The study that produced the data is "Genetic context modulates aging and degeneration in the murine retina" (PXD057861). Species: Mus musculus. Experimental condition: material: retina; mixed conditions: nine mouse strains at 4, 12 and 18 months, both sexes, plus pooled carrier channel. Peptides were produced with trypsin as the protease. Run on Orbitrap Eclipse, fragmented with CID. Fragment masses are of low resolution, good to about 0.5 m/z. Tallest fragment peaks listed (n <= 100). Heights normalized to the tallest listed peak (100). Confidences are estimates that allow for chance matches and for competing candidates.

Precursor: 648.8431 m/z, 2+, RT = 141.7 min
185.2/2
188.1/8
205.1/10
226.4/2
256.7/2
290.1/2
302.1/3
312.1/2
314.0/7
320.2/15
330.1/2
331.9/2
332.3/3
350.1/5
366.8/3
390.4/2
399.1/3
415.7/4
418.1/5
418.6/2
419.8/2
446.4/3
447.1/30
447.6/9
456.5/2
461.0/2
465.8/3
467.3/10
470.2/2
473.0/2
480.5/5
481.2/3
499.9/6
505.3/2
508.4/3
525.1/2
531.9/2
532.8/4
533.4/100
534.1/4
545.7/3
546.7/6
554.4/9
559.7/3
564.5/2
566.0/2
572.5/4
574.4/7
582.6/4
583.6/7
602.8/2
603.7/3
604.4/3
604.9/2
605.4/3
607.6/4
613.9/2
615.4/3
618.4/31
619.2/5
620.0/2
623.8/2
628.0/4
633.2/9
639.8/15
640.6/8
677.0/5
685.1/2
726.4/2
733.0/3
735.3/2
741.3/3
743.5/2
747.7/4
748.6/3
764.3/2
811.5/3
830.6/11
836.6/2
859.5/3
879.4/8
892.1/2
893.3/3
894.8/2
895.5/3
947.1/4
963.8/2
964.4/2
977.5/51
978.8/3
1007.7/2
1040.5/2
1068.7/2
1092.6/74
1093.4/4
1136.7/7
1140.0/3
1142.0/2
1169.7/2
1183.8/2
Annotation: 533.4 (b2), 1092.6 (b7), 977.5 (b6), 618.4 (a3), 320.2 (y2), 639.8 (prec-H2O++), 830.6 (b5), 205.1 (y1), 467.3 (y3), 554.4 (y4), 633.2 (y5-H2O), 188.1 (y1-NH3), 879.4 (y7), 1093.4 (b7 isotope), 302.1 (y2-H2O), 390.4 (a1)
Ranked matches:
- (+304.21)-IDIPSFDW (98%)
Mods: a TMTpro tag on the N-terminus
Chemical formula: C56[13C]7H90N10[15N]2O17
Calculated monoisotopic mass: 1295.6722 Da
Share of listed intensity explained: 56%
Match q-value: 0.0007
Organism: Mus musculus
Specificity: one end was not made by the enzyme
Order taken from the database: I3-P4